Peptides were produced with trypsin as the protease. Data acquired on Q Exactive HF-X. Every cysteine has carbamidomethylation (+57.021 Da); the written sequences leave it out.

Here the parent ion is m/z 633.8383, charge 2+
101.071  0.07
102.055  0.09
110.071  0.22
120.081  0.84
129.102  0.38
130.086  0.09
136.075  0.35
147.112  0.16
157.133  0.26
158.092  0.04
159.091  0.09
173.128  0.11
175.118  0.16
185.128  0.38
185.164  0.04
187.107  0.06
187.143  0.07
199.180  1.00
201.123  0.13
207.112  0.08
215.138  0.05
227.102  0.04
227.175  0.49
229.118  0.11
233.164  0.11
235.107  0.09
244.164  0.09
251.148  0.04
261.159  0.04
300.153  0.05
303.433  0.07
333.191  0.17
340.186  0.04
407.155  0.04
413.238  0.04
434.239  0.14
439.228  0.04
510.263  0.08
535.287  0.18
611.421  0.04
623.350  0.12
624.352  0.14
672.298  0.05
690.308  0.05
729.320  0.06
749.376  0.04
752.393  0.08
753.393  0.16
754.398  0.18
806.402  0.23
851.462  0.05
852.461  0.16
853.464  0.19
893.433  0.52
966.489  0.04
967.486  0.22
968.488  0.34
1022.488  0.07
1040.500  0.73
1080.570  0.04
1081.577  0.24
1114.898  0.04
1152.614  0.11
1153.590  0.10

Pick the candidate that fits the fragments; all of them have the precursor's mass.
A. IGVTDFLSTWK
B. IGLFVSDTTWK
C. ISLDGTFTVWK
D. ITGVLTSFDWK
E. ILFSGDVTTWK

Answer: E
Counting the matched b and y ions gives 4 for A, 5 for B, 4 for C, 4 for D and 10 for E.

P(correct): 99%
Ion assignments: F immonium 120.081, y1-H2O 129.102, y1-NH3 130.086, y1 147.112, W immonium 159.091, int VT-CO 173.128, a2 199.180, int VT 201.123, int FS-CO 207.112, b2 227.175, int LF-CO 233.164, int FS 235.107, int LF 261.159, y2 333.191, int FSGD 407.155, y3 434.239, y4 535.287, y6 749.376, y7 806.402, y8 893.433, y9-H2O 1022.488, y9 1040.500, y10 1153.590